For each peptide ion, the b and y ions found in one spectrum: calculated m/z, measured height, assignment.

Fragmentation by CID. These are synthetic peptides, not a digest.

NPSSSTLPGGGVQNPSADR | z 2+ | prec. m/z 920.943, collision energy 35
545.268	100	y5
574.247	20	b6
577.781	30	y12 2+
634.323	70	y13 2+
659.311	70	y6
687.331	180	b7
771.879	20	y16 2+
787.369	40	y7
815.395	20	y17 2+
863.921	120	y18 2+
886.438	20	y8
898.427	20	b10
943.459	30	y9
1000.481	30	y10
1054.516	20	b12
1057.502	30	y11
1154.555	999	y12
1182.575	30	b13
1267.639	60	y13
1296.618	40	b14
1368.687	30	y14
1455.719	20	y15
1542.751	10	y16

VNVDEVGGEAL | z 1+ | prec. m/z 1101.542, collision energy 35
428.214	10	b4
545.293	70	y6
557.257	70	b5
656.325	200	b6
674.336	30	y7
713.346	70	b7
770.368	70	b8
789.362	60	y8
888.431	50	y9
899.411	889	b9
970.448	999	b10

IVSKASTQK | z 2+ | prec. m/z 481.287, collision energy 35
147.113	30	y1
213.160	150	b2
214.647	10	b4 2+
275.171	10	y2
300.192	40	b3
331.695	20	y6 2+
375.211	480	y7 2+
376.219	40	y3
408.235	50	b8 2+
424.745	320	y8 2+
428.287	80	b4
463.251	519	y4
499.324	50	b5
534.288	280	y5
586.356	70	b6
662.383	100	y6
687.404	30	b7
749.415	999	y7
815.462	90	b8
848.484	50	y8

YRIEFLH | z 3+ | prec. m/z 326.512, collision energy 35
156.077	180	y1
160.589	50	b2 2+
208.618	190	y3 2+
217.132	30	b3 2+
269.161	140	y2
273.140	70	y4 2+
281.653	929	b4 2+
320.172	899	b2
355.187	30	b5 2+
407.732	370	y6 2+
411.729	10	b6 2+
416.229	999	y3
433.256	220	b3
545.272	130	y4
562.298	70	b4
658.356	20	y5

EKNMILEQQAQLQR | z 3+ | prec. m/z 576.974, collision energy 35
175.119	130	y1
186.598	20	b3 2+
258.145	80	b2
272.664	60	y4 2+
303.178	360	y2
308.660	50	b5 2+
365.202	10	b6 2+
372.188	160	b3
416.262	599	y3
429.723	230	b7 2+
436.241	300	y7 2+
493.752	310	b8 2+
500.762	350	y8 2+
503.228	130	b4
544.320	829	y4
557.304	170	y9 2+
557.782	809	b9 2+
593.300	240	b10 2+
613.846	90	y10 2+
615.357	999	y5
616.312	290	b5
657.330	340	b11 2+
679.366	80	y11 2+
713.872	380	b12 2+
729.396	210	b6
736.388	20	y12 2+
743.416	929	y6
777.901	290	b13 2+
800.435	90	y13 2+
858.439	250	b7
871.474	200	y7
986.498	100	b8
1114.556	30	b9
1185.593	20	b10

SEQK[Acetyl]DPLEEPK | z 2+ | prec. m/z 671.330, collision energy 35
217.082	40	b2
244.166	180	y2
345.140	70	b3
373.208	170	y3
414.211	50	y7 2+
502.251	120	y4
515.246	310	b4
563.293	999	y9 2+
615.335	30	y5
627.814	10	y10 2+
630.273	350	b5
712.388	679	y6
827.415	749	y7
840.410	100	b7
969.452	320	b8
997.520	370	y8
1098.495	330	b9
1125.579	80	y9
1195.548	10	b10

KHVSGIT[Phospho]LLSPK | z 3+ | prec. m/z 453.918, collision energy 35
147.113	60	y1
183.118	50	b3 2+
222.644	10	y4 2+
226.634	70	b4 2+
244.166	200	y2
255.145	20	b5 2+
266.161	60	b2
279.186	90	y5 2+
311.687	330	b6 2+
331.198	390	y3
365.230	220	b3
369.694	100	y6 2+
402.194	110	b7 2+
426.236	460	y7 2+
444.282	999	y4
458.736	30	b8 2+
498.262	280	y9 2+
509.283	130	b5
515.278	110	b9 2+
547.797	100	y10 2+
557.366	420	y5
558.794	310	b10 2+
607.321	50	b11 2+
616.326	70	y11 2+
622.367	310	b6
738.380	90	y6
916.465	10	b8

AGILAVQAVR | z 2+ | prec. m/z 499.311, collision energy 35
175.119	140	y1
242.150	260	b3
274.187	370	y2
286.679	10	y5 2+
345.224	370	y3
355.234	330	b4
378.740	170	y7 2+
426.271	629	b5
435.282	210	y8 2+
463.793	80	y9 2+
473.283	519	y4
525.340	340	b6
572.352	789	y5
643.389	999	y6
653.398	210	b7
724.435	370	b8
756.473	490	y7
823.504	340	b9
869.557	10	y8